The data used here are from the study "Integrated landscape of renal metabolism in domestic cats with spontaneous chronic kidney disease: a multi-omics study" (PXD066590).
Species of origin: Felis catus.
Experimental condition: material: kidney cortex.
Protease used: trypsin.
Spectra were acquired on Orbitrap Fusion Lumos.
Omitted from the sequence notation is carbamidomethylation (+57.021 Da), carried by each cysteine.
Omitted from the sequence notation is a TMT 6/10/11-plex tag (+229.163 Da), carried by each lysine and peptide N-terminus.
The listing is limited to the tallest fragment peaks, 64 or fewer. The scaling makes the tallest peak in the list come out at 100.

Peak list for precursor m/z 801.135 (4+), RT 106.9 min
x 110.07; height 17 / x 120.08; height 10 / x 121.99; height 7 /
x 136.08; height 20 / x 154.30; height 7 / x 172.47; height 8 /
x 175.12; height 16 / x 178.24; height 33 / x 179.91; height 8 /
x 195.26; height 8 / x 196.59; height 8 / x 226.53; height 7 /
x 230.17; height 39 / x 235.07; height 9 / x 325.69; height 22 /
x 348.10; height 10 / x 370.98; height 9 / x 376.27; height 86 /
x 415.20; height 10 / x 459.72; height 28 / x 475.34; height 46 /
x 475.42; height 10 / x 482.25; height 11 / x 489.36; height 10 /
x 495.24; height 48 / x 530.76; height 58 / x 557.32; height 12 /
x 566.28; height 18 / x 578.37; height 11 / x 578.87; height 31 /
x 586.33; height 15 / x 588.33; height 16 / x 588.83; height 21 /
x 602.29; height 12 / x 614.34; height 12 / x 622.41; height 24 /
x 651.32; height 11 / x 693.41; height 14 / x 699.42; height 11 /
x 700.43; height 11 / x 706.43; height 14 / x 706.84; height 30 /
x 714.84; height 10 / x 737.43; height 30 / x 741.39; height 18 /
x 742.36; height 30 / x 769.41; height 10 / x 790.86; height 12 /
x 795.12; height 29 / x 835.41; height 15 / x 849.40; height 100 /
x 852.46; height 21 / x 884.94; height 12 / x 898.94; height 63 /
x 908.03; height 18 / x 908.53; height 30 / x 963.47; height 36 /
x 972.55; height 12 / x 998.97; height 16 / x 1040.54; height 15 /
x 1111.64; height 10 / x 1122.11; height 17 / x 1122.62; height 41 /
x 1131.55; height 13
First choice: GGNVGYGEPSHQADVVMSM(ox)STDDFVK
Est. probability: 60%
Competing matches: GGNVGYGEPSHQADVVM(ox)SMSTDDFVK (prob. 35%)
Protein's organism: Felis catus
Fragment matches for the first candidate: immonium H (110.07), immonium F (120.08), immonium Y (136.08), tag ion (230.17), SM(ox) internal (235.07), y1 (376.27), y2 (475.34), b4 (557.32), b5 (614.34), y3 (622.41), b12²⁺ (706.84), y4 (737.43), b13²⁺ (742.36), b14-H2O²⁺ (790.86), b15²⁺ (849.40), y5 (852.46), b16²⁺ (898.94), b8 (963.47), b18-H2O²⁺ (998.97), y7 (1040.54)